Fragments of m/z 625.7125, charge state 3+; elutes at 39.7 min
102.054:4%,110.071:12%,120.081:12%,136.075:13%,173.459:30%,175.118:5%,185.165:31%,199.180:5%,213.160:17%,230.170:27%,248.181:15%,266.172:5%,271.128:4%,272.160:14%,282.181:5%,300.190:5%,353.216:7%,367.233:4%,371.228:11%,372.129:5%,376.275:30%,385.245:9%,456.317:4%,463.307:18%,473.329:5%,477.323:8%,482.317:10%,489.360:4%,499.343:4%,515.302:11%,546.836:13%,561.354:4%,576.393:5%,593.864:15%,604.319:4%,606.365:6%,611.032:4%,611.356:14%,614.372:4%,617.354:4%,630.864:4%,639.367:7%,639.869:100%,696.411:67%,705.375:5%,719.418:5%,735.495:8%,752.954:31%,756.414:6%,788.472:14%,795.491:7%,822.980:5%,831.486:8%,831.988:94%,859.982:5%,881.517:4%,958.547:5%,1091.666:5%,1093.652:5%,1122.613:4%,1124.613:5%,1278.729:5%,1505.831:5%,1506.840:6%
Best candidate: LVSALIGEEK[+229.1629]ETK[+229.1629] (0.99)
Modifications: a TMT 6/10/11-plex tag on K10 and a TMT 6/10/11-plex tag on K13 | Precursor mass error: +1.4 ppm | Explained intensity: 65% | Cleavages seen: 12 of 12 | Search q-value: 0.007 | From protein: A-kinase anchor protein 4 (AKAP4, Q5JQC9) | Precursor neutral mass: 1874.116 Da | Order not fixed by the main ion series: none
Peak labels:
y1: 376.275
y2: 477.323
y3: 606.365
y4++: 482.317
y5++: 546.836
y6++: 611.356
y7: 1278.729
y7++: 639.869
y8++: 696.411
y9++: 752.954
y10++: 788.472
y11++: 831.988
y12++: 881.517
b2: 213.160
b3: 300.190
b4: 371.228
y7-H2O++: 630.864
y11-H2O++: 822.980
b3-H2O: 282.181
b4-H2O: 353.216
a2: 185.165
internal SAL: 272.160
internal SALI: 385.245
Imm-E: 102.054
tag ion: 230.170

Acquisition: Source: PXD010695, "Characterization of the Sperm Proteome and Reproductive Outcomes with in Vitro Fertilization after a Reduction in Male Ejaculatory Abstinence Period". The sample material stems from Homo sapiens. Peptides were produced with trypsin as the protease. Peptides were fragmented with HCD and the spectra were recorded on Orbitrap Fusion.